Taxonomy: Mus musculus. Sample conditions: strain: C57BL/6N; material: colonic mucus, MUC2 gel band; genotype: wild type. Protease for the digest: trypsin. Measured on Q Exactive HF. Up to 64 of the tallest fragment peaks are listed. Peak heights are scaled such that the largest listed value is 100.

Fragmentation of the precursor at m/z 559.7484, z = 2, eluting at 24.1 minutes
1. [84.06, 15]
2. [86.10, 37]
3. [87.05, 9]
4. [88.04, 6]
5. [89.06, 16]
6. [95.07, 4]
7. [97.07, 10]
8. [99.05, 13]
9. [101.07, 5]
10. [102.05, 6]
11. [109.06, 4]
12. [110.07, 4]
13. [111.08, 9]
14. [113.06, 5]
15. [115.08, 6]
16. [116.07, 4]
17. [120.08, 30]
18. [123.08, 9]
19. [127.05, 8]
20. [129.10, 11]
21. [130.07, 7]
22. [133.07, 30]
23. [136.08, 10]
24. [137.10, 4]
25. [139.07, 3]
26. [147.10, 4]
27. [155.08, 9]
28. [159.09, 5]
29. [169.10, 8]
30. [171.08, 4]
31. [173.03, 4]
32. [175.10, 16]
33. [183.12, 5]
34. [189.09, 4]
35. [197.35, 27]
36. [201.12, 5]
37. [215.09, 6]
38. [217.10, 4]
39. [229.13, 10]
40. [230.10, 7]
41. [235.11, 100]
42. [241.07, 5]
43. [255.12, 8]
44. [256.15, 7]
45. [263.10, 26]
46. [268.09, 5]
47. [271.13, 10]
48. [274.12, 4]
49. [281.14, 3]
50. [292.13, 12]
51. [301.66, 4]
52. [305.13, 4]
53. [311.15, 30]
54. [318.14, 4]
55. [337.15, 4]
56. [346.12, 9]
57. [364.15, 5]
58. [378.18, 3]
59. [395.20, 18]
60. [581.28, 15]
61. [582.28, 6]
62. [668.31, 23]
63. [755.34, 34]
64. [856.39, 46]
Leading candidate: DFTSSWGYR
Probability correct: 99%
Formula: C51H67N13O16 | Precursor mass error: -0.6 ppm | Matched intensity: 43% | Cleavages seen: 5 of 8 | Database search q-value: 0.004 | Source protein: Mucin-4 (Muc4, Q8JZM8) | Taxon: Mus musculus | Neutral mass: 1117.482 Da | Termini: one end was not made by the enzyme
Marked peaks: {"395.20": "y(3)+", "581.28": "y(4)+", "668.31": "y(5)+", "755.34": "y(6)+", "378.18": "y(6)++", "856.39": "y(7)+", "263.10": "b(2)+", "364.15": "b(3)+", "88.04": "a(1)+", "235.11": "a(2)+", "171.08": "int(TS-H2O)", "189.09": "int(TS)", "274.12": "int(SW)", "120.08": "immonium F", "136.08": "immonium Y", "159.09": "immonium W"}